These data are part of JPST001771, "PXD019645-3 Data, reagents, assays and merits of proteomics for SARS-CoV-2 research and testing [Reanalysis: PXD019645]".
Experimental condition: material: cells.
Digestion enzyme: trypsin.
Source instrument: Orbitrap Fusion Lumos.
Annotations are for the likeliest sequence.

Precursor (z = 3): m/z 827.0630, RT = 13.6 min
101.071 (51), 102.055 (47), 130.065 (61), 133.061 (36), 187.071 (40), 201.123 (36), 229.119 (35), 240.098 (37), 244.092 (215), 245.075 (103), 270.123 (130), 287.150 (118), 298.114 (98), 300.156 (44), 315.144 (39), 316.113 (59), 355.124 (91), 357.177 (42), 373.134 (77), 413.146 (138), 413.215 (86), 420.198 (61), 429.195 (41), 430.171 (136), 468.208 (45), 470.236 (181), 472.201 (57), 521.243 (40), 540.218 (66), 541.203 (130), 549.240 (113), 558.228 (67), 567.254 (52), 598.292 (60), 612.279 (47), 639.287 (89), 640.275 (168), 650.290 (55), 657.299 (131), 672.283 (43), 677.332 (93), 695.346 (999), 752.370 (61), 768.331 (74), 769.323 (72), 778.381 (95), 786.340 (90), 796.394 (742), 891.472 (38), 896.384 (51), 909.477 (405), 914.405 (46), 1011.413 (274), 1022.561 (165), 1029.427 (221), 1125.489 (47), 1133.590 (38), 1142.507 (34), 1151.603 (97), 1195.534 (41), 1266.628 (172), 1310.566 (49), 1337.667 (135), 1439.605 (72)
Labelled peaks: y3 (413.22); y4 (470.24); y5 (598.29); y6 (695.35); y7 (796.39); y8 (909.48); y9 (1022.56); y10 (1151.60); y11 (1266.63); y12 (1337.67); b2 (315.14); b3 (430.17); b4 (558.23); b5 (657.30); b6 (786.34); b7 (914.41); b8 (1029.43); b9 (1142.51); y6-18 (677.33); y7-18 (778.38); y8-18 (891.47); y10-18 (1133.59); b2-17 (298.11); b3-17 (413.15); b4-18 (540.22); b4-17 (541.20); b5-18 (639.29); b5-17 (640.28); b6-18 (768.33); b7-18 (896.38); b8-18 (1011.41); b9-17 (1125.49); b10-18 (1195.53); b11-18 (1310.57); b12-18 (1439.61); a1 (101.07); a2 (287.15); int AD (187.07); int VE-28 (201.12); int VE (229.12); int DQ (244.09); int DE (245.08); int DLA (300.16); int ADE (316.11); int EQD-18 (355.12); int QVE (357.18); int EQD (373.13); int PQGH (420.20); int LADE (429.20); int DQVE (472.20); int PQGHE (549.24); immonium E (102.06)
Peptide: QWDQVEQDLADELITPQGHEK - 0.99
Modifications: none
Chemical formula: C107H163N29O39
Calculated monoisotopic mass: 2478.1663 Da
Precursor mass error: +0.4 ppm
Explained intensity: 91%
Backbone bonds with an ion: 17 of 20
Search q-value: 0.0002
Observed mass: 2478.167 Da
Order taken from the database: Q1-W2, H19-K21